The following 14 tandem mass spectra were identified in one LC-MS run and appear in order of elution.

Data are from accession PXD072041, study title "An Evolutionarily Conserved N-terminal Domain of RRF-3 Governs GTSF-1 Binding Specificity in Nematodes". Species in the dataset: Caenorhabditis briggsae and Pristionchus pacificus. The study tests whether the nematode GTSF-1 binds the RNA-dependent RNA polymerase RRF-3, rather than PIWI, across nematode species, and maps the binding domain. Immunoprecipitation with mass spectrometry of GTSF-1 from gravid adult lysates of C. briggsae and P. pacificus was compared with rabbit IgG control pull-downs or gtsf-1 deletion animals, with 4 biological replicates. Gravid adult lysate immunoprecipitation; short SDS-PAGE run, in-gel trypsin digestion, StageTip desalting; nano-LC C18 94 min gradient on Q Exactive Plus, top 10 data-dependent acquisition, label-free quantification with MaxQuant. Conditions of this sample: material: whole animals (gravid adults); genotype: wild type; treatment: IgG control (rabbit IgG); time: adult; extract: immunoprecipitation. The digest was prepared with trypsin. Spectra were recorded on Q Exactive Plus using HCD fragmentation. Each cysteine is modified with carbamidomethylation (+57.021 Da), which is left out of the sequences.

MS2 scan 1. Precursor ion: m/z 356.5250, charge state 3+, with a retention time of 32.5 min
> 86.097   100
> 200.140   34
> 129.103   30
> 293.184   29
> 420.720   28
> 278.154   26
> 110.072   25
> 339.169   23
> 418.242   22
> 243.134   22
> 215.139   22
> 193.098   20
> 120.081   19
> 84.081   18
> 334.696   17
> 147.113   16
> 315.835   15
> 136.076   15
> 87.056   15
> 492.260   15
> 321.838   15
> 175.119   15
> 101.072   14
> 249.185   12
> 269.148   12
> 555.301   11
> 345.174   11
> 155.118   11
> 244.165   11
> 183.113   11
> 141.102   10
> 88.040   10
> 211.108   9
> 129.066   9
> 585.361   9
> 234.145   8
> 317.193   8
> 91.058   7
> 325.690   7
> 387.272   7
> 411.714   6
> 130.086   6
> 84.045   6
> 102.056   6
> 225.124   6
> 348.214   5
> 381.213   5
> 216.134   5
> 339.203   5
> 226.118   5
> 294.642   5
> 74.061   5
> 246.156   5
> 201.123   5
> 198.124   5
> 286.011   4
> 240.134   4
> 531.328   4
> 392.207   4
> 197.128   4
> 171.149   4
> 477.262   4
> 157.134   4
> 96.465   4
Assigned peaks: y1 175.119 | y2 246.156 | y3 317.193 | y4 418.242 | y5 555.301 | y5^2+ 278.154 | y6^2+ 334.696 | y7^2+ 392.207 | y8^2+ 420.720 | y9^2+ 477.262 | b8^2+ 411.714 | y5-18^2+ 269.148 | y6-18^2+ 325.690 | b2-17 211.108 | a1 87.056 | a2 200.140 | immonium T 74.061 | immonium L/I 86.097 | immonium D 88.040 | immonium H 110.072
Best candidate: NLGDIHTAAR
Match probability: 0.99
Other possibilities: none found
Precursor error: +1.1 ppm; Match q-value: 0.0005; Residues the ladder does not order: none

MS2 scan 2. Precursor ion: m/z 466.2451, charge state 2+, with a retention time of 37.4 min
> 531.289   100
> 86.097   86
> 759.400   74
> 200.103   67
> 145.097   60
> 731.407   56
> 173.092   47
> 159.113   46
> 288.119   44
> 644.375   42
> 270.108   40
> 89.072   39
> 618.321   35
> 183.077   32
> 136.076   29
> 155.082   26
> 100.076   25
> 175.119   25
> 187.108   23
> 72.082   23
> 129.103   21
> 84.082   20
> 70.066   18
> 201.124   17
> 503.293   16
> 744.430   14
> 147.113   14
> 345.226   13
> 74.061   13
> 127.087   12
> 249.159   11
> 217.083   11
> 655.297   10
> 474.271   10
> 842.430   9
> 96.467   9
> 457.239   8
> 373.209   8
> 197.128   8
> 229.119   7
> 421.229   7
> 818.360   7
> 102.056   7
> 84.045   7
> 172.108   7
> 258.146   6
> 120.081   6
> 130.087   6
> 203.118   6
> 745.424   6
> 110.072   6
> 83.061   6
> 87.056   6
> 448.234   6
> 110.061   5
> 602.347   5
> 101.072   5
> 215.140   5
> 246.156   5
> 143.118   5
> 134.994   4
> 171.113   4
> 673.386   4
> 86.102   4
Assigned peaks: y1 175.119 | y2 246.156 | y3 345.226 | y4 474.271 | y5 531.289 | y6 644.375 | y7 759.400 | b2 173.092 | b3 288.119 | y8-18 842.430 | b2-18 155.082 | b3-18 270.108 | a2 145.097 | precursor-18^2+ 457.239 | internal LG-28 143.118 | internal LG 171.113 | internal DL-28 201.124 | internal TD 217.083 | internal DL 229.119 | immonium V 72.082 | immonium T 74.061 | immonium E-18 84.045 | immonium L/I 86.097 | immonium E 102.056
Best candidate: ATDLGEVAR
Match probability: 0.99
Other possibilities: none found
Precursor error: -1.5 ppm; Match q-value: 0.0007; Residues the ladder does not order: A1-T2

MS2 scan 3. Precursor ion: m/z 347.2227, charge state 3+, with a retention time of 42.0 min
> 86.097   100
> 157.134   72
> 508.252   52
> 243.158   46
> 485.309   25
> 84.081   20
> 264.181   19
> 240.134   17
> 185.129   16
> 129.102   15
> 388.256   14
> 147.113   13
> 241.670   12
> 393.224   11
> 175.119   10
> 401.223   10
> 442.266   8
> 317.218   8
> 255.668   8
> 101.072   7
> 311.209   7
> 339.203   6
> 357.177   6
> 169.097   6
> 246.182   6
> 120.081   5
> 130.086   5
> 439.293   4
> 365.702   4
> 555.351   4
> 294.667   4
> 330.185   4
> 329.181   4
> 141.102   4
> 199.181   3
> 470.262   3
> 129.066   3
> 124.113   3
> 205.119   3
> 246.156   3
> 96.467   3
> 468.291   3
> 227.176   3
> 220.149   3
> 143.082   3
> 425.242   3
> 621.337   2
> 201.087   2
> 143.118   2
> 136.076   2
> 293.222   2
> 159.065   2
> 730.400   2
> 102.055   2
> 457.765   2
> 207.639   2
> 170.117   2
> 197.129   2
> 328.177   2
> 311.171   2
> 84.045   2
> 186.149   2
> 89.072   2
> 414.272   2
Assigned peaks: y1 147.113 | y2 246.182 | y3 317.218 | y4 388.256 | y5 485.309 | y5^2+ 243.158 | b4 442.266 | b5 555.351 | y1-18 129.102 | y1-17 130.086 | b4-17 425.242 | a4 414.272 | internal PAA 240.134 | internal KEA-18 311.171 | internal KEA 329.181 | internal PAAV 339.203 | immonium E-18 84.045 | immonium K-17 84.081 | immonium L/I 86.097 | immonium E 102.055
Best candidate: LKEALPAAVK
Match probability: 0.99
Other possibilities: none found
Precursor error: +2.4 ppm; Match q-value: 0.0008; Residues the ladder does not order: L1-A4

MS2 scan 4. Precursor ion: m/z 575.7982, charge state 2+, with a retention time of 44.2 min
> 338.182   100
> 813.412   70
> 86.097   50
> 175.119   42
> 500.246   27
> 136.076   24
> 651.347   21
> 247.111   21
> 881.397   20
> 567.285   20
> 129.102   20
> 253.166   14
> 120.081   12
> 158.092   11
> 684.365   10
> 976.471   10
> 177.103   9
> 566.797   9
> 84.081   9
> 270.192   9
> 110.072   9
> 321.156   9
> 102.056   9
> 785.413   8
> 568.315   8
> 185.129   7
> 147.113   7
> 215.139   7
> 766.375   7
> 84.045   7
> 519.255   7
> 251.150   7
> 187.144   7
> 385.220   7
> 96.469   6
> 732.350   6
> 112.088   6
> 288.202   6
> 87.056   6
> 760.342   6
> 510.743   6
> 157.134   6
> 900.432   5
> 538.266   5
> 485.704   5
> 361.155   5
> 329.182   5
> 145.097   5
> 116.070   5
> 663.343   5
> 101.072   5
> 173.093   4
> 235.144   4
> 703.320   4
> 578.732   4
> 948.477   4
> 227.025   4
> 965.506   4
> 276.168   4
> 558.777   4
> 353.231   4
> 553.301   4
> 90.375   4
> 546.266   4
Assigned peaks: y1 175.119 | y2 338.182 | y4 538.266 | y5 651.347 | y6 766.375 | y7 881.397 | y8^2+ 519.255 | b2 270.192 | b3 385.220 | b4 500.246 | b6 684.365 | b7 813.412 | b8 976.471 | y1-17 158.092 | y2-17 321.156 | y8-17^2+ 510.743 | b2-17 253.166 | a7 785.413 | a8 948.477 | precursor-18^2+ 566.797 | precursor-17^2+ 567.285 | internal LA-28 157.134 | internal LA 185.129 | immonium E-18 84.045 | immonium L/I 86.097 | immonium E 102.056 | immonium R-17 112.088 | immonium Y 136.076
Best candidate: LRDDLAEYR
Match probability: 0.99
Other possibilities: none found
Precursor error: +3.5 ppm; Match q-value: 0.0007; Residues the ladder does not order: none

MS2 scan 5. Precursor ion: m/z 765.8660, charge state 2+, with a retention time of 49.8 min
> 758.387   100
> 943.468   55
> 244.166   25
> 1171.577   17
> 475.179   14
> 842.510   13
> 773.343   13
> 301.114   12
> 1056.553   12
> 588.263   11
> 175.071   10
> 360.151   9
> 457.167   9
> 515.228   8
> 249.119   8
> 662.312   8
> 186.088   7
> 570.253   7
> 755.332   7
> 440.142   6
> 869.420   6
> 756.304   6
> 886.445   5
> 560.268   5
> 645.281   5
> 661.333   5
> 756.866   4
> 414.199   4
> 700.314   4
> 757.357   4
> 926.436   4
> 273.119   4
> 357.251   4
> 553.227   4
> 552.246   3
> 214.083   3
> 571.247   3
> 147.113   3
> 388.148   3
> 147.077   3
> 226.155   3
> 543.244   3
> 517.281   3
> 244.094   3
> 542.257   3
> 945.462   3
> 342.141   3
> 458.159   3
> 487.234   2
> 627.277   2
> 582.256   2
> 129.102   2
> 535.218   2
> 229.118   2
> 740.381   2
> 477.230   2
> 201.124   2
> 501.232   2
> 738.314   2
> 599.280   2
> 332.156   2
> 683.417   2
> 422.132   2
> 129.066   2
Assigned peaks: y1 147.113 | y2 244.166 | y3 357.251 | y4 517.281 | y6 661.333 | y7 758.387 | y8 886.445 | y9 943.468 | y10 1056.553 | y11 1171.577 | b2 175.071 | b4 360.151 | b5 475.179 | b6 588.263 | b7 645.281 | b8 773.343 | y1-18 129.102 | y2-18 226.155 | y7-18 740.381 | y8-17 869.420 | y9-17 926.436 | b3-18 214.083 | b4-18 342.141 | b5-18 457.167 | b6-18 570.253 | b7-18 627.277 | b8-18 755.332 | a2 147.077 | a4 332.156 | a6 560.268 | precursor-18^2+ 756.866 | precursor-17^2+ 757.357 | internal GQ 186.088 | internal DL-28 201.124 | internal DL 229.118 | internal QD 244.094 | internal SGQ 273.119 | internal GQD 301.114 | internal SGQD 388.148 | internal GQDL 414.199 | internal PGSCL 515.228
Best candidate: SSGQDLGQPGSCLPK
Match probability: 0.99
Other possibilities: none found
Precursor error: +2.0 ppm; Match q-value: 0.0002; Residues the ladder does not order: G3-Q4, G10-S11

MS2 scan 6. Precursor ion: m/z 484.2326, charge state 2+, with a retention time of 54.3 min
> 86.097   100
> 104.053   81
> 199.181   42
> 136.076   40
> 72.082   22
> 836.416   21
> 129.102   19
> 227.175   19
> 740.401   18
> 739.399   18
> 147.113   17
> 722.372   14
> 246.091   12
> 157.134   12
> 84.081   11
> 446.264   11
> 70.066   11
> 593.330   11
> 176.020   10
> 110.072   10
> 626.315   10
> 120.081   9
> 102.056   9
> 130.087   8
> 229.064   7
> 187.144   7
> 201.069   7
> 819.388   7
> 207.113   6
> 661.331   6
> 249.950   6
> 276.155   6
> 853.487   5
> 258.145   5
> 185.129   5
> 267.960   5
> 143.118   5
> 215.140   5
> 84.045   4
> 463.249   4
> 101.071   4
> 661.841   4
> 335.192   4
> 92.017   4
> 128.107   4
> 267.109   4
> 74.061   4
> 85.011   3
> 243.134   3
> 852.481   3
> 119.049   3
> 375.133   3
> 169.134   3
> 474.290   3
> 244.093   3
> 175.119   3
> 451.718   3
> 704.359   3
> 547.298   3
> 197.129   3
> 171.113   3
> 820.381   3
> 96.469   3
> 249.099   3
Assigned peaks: y1 147.113 | y2 276.155 | y4 446.264 | y5 593.330 | y6 722.372 | y7 836.416 | b2 246.091 | b3 375.133 | y1-18 129.102 | y1-17 130.087 | y2-18 258.145 | y6-18 704.359 | y7-17 819.388 | b2-17 229.064 | internal GL-28 143.118 | internal GL 171.113 | internal LE-28 215.140 | internal LE 243.134 | internal NE 244.093 | immonium E-18 84.045 | immonium K-17 84.081 | immonium L/I 86.097 | immonium E 102.056 | immonium M 104.053 | immonium F 120.081
Best candidate: MNEFGLEK
Match probability: 0.99
Other possibilities: none found
Precursor error: +2.7 ppm; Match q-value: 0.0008; Residues the ladder does not order: G5-L6

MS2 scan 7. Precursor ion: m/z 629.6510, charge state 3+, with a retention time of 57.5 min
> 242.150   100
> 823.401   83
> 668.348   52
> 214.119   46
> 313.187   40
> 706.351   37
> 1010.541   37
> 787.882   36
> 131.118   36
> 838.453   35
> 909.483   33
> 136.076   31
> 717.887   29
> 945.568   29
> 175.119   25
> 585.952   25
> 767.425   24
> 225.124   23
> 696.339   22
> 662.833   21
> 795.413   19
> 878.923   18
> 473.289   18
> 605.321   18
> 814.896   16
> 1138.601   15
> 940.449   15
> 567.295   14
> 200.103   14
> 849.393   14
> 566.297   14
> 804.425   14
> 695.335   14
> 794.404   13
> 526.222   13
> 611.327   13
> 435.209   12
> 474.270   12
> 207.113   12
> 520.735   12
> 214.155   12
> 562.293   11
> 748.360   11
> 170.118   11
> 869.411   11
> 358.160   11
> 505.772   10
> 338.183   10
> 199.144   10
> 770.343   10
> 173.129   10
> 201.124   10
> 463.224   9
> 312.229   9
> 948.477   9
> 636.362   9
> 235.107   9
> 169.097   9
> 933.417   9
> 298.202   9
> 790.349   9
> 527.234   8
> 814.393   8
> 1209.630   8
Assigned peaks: y1 175.119 | y4 474.270 | y5 611.327 | y6 668.348 | y8 838.453 | y9 909.483 | y10 1010.541 | y10^2+ 505.772 | y11 1138.601 | y12 1209.630 | y12^2+ 605.321 | y13^2+ 662.833 | y14^2+ 706.351 | y15^2+ 787.882 | y16^2+ 823.401 | b2 242.150 | b3 313.187 | y16-18^2+ 814.393 | y16-17^2+ 814.896 | y17-17^2+ 878.923 | b2-17 225.124 | a2 214.155 | internal QA 200.103 | internal AY-28 207.113 | internal AY 235.107 | immonium Y 136.076
Best candidate: IQAYSDAQTAAVGHAIDR
Match probability: 0.99
Other possibilities: none found
Precursor error: +1.6 ppm; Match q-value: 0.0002; Residues the ladder does not order: I1-Q2, A11-V12, A15-D17

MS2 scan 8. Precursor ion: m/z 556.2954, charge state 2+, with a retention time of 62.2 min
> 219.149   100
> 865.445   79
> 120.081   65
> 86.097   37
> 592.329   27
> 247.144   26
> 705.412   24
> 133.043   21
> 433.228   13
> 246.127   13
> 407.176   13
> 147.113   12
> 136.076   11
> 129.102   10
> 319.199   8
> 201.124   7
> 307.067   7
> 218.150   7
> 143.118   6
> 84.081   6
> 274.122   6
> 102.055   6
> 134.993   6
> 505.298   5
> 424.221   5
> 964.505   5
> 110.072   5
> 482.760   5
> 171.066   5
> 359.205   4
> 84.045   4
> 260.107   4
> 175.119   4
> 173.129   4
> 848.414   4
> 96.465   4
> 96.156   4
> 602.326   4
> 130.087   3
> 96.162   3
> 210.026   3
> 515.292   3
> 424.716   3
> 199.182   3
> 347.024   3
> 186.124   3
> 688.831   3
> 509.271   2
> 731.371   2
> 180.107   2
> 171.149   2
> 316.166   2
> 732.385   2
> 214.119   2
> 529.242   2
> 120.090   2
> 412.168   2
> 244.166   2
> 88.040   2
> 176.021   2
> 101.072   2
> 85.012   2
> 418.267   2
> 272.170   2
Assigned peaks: y1 147.113 | y2 218.150 | y3 319.199 | y4 418.267 | y5 505.298 | y6 592.329 | y7 705.412 | y8 865.445 | y8^2+ 433.228 | y9 964.505 | y9^2+ 482.760 | b2 247.144 | b3 407.176 | y1-18 129.102 | y1-17 130.087 | y2-17 201.124 | y8-17 848.414 | y8-18^2+ 424.221 | y8-17^2+ 424.716 | a2 219.149 | internal CL-28 246.127 | internal VC 260.107 | internal CL 274.122 | immonium K-17 84.081 | immonium L/I 86.097 | immonium F 120.081 | immonium C(cam) 133.043
Best candidate: FVCLSSVTAK
Match probability: 0.99
Other possibilities: none found
Precursor error: +1.7 ppm; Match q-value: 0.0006; Residues the ladder does not order: none

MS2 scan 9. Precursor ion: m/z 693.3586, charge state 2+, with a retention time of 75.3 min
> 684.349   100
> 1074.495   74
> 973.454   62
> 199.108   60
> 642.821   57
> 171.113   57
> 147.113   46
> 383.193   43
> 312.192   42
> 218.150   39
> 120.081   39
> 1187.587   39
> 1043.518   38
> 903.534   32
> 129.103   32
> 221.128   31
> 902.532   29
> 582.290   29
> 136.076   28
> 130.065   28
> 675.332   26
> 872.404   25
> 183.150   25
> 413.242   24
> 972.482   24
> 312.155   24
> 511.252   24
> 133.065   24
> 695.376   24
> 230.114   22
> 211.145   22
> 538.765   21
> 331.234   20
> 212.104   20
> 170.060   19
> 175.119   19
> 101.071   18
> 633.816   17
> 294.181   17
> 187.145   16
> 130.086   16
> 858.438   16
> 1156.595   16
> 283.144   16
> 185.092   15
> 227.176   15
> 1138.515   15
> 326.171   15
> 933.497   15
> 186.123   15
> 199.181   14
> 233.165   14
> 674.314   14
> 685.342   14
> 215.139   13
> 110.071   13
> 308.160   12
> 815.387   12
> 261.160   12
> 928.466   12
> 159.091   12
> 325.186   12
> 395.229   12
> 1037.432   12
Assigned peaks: y1 147.113 | y4 511.252 | y5 582.290 | y6 695.376 | y7 858.438 | y8 972.482 | y9 1043.518 | y10 1156.595 | b2 230.114 | y1-18 129.103 | y1-17 130.086 | b2-18 212.104 | b3-18 325.186 | b3-17 326.171 | b6-17 674.314 | a1 101.071 | precursor-18^2+ 684.349 | immonium Y 136.076
Best candidate: QTIANYIASNYK
Match probability: 0.99
Other possibilities: none found
Precursor error: +2.9 ppm; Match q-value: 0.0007; Residues the ladder does not order: Q1-T2, S9-Y11

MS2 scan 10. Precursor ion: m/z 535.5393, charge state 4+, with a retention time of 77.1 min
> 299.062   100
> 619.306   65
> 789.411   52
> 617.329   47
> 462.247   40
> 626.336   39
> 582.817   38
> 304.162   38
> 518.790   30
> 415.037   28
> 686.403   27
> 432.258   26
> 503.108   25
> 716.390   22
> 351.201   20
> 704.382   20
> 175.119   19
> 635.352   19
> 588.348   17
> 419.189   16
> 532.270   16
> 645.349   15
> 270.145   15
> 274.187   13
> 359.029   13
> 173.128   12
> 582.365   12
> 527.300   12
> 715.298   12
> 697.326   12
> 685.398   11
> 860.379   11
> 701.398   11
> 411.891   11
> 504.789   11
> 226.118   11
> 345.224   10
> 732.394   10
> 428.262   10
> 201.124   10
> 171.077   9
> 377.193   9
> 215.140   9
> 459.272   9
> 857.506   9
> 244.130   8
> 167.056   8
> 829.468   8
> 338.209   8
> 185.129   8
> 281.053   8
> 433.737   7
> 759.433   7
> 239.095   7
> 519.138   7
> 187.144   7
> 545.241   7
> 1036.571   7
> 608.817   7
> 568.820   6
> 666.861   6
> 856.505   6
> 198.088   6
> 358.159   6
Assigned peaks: y1 175.119 | y2 304.162 | y3 419.189 | y4 532.270 | y5 619.306 | y6 732.394 | y7 789.411 | b6^2+ 377.193 | b7^2+ 433.737 | b8^2+ 462.247 | b9 1036.571 | b9^2+ 518.790 | b10^2+ 582.817 | b11^2+ 626.336 | b13^2+ 704.382 | b11-18^2+ 617.329 | b12-18^2+ 666.861 | internal IS-28 173.128 | internal IS 201.124 | internal SVG-18 226.118 | internal SVG 244.130 | internal LDE 358.159
Best candidate: RPFTHNLGLQSVGISLDER
Match probability: 0.99
Other possibilities: none found
Precursor error: +2.3 ppm; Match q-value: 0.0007; Residues the ladder does not order: R1-N6

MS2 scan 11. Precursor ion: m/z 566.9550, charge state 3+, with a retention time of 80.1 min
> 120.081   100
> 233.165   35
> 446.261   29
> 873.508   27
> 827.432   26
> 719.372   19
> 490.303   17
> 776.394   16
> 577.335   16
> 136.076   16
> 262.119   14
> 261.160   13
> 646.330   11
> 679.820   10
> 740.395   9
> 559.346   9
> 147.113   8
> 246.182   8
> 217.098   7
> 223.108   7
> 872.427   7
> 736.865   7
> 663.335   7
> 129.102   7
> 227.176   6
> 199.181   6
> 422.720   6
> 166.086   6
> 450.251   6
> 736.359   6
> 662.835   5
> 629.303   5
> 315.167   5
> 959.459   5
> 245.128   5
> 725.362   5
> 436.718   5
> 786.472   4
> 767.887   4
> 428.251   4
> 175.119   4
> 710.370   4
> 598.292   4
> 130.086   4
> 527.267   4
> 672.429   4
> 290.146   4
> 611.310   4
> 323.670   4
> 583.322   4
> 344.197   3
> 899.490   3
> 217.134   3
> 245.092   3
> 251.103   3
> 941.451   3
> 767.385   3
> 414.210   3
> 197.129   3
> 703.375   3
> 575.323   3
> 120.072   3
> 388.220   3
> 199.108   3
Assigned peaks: y1 147.113 | y2 246.182 | y3^2+ 197.129 | y4 490.303 | y5 577.335 | y6 740.395 | y7 827.432 | y9^2+ 527.267 | y11^2+ 662.835 | y12^2+ 719.372 | y13^2+ 776.394 | b2 262.119 | b5 646.330 | b5^2+ 323.670 | b7 872.427 | b7^2+ 436.718 | b8 959.459 | y1-18 129.102 | y1-17 130.086 | y12-18^2+ 710.370 | y13-18^2+ 767.385 | y13-17^2+ 767.887 | b2-17 245.092 | b5-17 629.303 | b8-18 941.451 | internal PF-28 217.134 | internal SY-28 223.108 | internal PF 245.128 | internal SY 251.103 | internal PFV 344.197 | immonium F 120.081 | immonium Y 136.076 | y11^2+ M+1 663.335
Best candidate: FNIRDPESYSPFVK
Match probability: 0.99
Other possibilities: none found
Precursor error: +1.1 ppm; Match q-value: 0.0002; Residues the ladder does not order: R4-D5, P6-E7
Likely also present: FLSNLIPTTK, charge 2, m/z 567.33; its peaks: b2 261.160 | y4 446.261 | y5 559.346 | b5 575.323 | y6 672.429 | y7 786.472 | y8 873.508

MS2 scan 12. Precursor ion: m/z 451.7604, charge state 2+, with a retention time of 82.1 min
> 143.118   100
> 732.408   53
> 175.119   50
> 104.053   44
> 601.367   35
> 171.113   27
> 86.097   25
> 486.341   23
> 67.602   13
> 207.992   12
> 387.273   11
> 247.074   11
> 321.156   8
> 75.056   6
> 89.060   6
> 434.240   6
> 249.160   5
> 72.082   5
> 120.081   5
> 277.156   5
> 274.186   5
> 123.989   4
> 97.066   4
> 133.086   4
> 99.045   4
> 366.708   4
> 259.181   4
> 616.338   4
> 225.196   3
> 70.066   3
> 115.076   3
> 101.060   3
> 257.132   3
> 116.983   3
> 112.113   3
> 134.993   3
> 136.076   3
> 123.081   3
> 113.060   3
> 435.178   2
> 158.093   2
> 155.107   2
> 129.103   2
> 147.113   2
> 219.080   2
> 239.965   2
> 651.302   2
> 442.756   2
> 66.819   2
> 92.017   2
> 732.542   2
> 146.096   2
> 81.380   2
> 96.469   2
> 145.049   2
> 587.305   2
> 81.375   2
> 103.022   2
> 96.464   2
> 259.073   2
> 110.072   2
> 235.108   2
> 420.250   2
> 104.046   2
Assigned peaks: y1 175.119 | y2 274.186 | y3 387.273 | y4 486.341 | y5 601.367 | y6 732.408 | y6^2+ 366.708 | b2 171.113 | y1-17 158.093 | a2 143.118 | precursor-18^2+ 442.756 | internal MD-28 219.080 | internal MD 247.074 | immonium V 72.082 | immonium L/I 86.097 | immonium M 104.053
Best candidate: GIMDVLVR
Match probability: 0.99
Other possibilities: none found
Precursor error: +0.8 ppm; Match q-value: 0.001; Residues the ladder does not order: G1-I2

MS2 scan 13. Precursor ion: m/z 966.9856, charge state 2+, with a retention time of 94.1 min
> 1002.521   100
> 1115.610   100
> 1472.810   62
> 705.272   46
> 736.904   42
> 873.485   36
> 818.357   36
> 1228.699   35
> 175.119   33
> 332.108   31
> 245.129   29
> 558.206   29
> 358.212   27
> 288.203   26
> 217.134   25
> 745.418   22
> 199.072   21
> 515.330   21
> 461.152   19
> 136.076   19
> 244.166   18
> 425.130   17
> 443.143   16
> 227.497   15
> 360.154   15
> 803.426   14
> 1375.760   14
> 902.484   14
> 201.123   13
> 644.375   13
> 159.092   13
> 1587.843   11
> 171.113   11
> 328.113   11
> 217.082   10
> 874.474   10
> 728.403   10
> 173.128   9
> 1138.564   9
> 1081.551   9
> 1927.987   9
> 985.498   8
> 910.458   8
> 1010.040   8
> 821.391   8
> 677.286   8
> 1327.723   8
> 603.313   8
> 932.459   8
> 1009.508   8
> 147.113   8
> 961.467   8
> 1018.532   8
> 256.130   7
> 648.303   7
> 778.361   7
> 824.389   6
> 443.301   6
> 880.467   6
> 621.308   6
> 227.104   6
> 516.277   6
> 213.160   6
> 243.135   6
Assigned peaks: y1 175.119 | y2 288.203 | y4 515.330 | y5 644.375 | y6 745.418 | y7 873.485 | y8 1002.521 | y9 1115.610 | y10 1228.699 | y11 1375.760 | y12 1472.810 | y12^2+ 736.904 | y13 1587.843 | b2 217.082 | b4 461.152 | b5 558.206 | b6 705.272 | b7 818.357 | y6-17 728.403 | y8-17 985.498 | b2-18 199.072 | b3-18 328.113 | b4-18 443.143 | internal PF-28 217.134 | internal LE 243.135 | internal PF 245.129 | internal SED 332.108 | internal PFL 358.212 | internal DPF 360.154
Best candidate: (ac)-SSEDPFLLEQTENILR
Match probability: 0.99
Other possibilities: none found
Precursor error: +4.7 ppm; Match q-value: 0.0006; Residues the ladder does not order: S1-S2, N13-I14

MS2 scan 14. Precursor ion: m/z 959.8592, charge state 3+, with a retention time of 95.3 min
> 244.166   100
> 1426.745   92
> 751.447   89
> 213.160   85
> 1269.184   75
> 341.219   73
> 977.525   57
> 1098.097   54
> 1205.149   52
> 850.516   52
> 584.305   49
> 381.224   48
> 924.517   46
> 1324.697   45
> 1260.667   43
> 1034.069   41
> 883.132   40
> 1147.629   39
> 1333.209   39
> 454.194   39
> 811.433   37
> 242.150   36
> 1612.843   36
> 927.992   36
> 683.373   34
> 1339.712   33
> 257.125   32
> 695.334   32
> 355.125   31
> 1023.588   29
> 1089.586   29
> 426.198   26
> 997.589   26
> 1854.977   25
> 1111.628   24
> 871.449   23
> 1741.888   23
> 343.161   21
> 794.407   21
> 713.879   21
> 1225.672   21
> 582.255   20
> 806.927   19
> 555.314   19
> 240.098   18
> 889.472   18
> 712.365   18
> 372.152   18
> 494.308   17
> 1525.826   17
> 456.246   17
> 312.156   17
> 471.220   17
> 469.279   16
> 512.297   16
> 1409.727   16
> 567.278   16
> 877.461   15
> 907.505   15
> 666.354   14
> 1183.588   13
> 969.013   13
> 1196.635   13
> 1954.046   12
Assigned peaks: y2 244.166 | y3 381.224 | y4 494.308 | y7 751.447 | y8 850.516 | y9 997.589 | y10 1111.628 | y11 1225.672 | y12 1339.712 | y13 1426.745 | y13^2+ 713.879 | y14 1525.826 | y15 1612.843 | y15^2+ 806.927 | y16 1741.888 | y16^2+ 871.449 | y17 1854.977 | y17^2+ 927.992 | y18 1954.046 | y18^2+ 977.525 | y19^2+ 1034.069 | y20^2+ 1098.097 | y21^2+ 1147.629 | y22^2+ 1205.149 | y23^2+ 1269.184 | y24^2+ 1333.209 | b2 213.160 | b3 341.219 | b4 469.279 | b5 584.305 | b6 683.373 | b7 811.433 | b8 924.517 | b9 1023.588 | y13-17 1409.727 | y18-17^2+ 969.013 | y20-17^2+ 1089.586 | y22-17^2+ 1196.635 | y23-17^2+ 1260.667 | y24-17^2+ 1324.697 | b5-17 567.278 | b7-17 794.407 | internal LQ 242.150 | internal QQ 257.125 | internal QDV 343.161 | internal QQD 372.152 | internal DVQI 456.246 | internal QQDV 471.220
Best candidate: VLQQDVQIVLESVSNNNFVGSILHPK
Match probability: 0.99
Other possibilities: none found
Precursor error: +5.6 ppm; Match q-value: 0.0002; Residues the ladder does not order: V1-L2, G20-I22, P25-K26